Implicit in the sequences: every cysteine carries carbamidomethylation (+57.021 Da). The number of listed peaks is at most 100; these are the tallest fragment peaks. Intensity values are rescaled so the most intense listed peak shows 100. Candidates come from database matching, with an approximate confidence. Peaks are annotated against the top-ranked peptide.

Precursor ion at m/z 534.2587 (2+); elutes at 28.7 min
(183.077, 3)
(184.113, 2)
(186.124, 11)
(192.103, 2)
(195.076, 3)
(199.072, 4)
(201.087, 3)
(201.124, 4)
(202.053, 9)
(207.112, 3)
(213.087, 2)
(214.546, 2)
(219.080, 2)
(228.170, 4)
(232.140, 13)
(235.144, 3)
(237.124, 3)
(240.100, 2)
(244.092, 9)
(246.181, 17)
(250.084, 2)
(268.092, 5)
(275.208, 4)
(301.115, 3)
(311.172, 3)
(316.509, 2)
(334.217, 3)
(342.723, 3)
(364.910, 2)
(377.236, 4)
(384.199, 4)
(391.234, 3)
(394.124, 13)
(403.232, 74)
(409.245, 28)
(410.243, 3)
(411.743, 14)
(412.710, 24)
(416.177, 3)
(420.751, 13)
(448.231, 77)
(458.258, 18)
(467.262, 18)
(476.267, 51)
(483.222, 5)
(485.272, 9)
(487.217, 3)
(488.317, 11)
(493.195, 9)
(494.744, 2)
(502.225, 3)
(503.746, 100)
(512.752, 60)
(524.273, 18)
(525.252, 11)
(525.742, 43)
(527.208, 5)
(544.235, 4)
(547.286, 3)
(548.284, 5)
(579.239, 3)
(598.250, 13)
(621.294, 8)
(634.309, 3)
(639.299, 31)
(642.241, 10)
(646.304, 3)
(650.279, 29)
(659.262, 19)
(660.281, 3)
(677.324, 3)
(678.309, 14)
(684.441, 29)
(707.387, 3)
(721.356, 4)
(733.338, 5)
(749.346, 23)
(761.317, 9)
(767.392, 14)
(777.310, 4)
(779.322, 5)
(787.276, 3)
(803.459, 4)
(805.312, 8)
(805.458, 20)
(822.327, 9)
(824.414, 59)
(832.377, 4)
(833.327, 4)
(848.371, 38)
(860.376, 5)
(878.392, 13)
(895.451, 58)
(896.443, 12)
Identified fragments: y2 +VK = 246.18 | y3 +Y = 409.25 | y4 +D = 524.27 | y5 +D = 639.30 | y6 +K = 767.39 | y6^2 = 384.20 | y7 +G = 824.41 | y7^2 = 412.71 | y8 +A = 895.45 | y8^2 = 448.23 | b2 +[+43.0058]-EA = 244.09 | b3 +G = 301.12 | b5 +KD = 544.24 | b6 +D = 659.26 | b7 +Y = 822.33 | y2-18 = 228.17 | y3-18 = 391.23 | y5-18 = 621.29 | b5-17 = 527.21 | b6-17 = 642.24 | precursor-18^2 = 525.25 | precursor-17^2 = 525.74 | DDY internal = 394.12 | GKDD internal = 416.18 | DDYV internal = 493.20
Suggested sequence: [+43.0058]-EAGKDDYVK
Probability: 0.99
Monoisotopic mass: 1066.4931 Da | Cleavages seen: 7 of 8 | Species: Homo sapiens

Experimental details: Source species: Homo sapiens. Conditions of this sample: run type: fraction series; material: cell lysate tryptic digest; method: 2D SCX-RP UHPLC-MS/MS, short gradients; fraction: SCX 5 mM salt step. The method of fragmentation was HCD.